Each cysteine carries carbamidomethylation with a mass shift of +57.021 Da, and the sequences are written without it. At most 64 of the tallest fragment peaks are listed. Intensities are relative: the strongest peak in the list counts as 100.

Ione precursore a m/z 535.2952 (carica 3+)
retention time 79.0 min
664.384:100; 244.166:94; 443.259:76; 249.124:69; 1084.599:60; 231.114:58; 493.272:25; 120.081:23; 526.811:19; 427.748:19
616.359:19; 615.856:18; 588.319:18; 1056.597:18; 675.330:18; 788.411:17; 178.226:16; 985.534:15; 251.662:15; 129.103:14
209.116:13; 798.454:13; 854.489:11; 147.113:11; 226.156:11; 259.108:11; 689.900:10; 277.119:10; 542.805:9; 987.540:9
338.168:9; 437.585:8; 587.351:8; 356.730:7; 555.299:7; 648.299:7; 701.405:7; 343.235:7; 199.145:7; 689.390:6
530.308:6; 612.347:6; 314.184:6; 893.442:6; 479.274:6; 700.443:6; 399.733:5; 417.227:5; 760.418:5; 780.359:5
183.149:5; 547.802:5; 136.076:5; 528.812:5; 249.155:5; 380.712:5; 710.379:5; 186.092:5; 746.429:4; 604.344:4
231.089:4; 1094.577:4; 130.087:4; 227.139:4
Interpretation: EFPYRIPLNMVPK
ID confidence: 0.99
Formula: C76H118N18O18S; Calculated monoisotopic mass: 1602.8592 Da; Error: +2.8 ppm; Intensity explained: 57%; Precursor neutral mass: 1602.864 Da; Stretches of unproven order: E1-F2, Y4-I6, N9-M10
Annotation:
664.384 y11^2+
244.166 y2
443.259 y11^3+
249.124 a2
120.081 imm F
616.359 y10^2+ isotope
615.856 y10^2+
588.319 y5
675.330 b5-H2O
788.411 b6-H2O
129.103 y1-H2O
798.454 y7
147.113 y1
226.156 y2-H2O
259.108 b2-H2O
277.119 b2
338.168 b5-H2O^2+
555.299 internal-PLNMV
701.405 y6
343.235 y3
530.308 internal-PYRI
399.733 y7^2+
417.227 internal-PYR
136.076 imm Y
130.087 y1-NH3
227.139 y2-NH3

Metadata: Proteins were digested with trypsin. MS instrument: Orbitrap Fusion Lumos | fragmentation: HCD.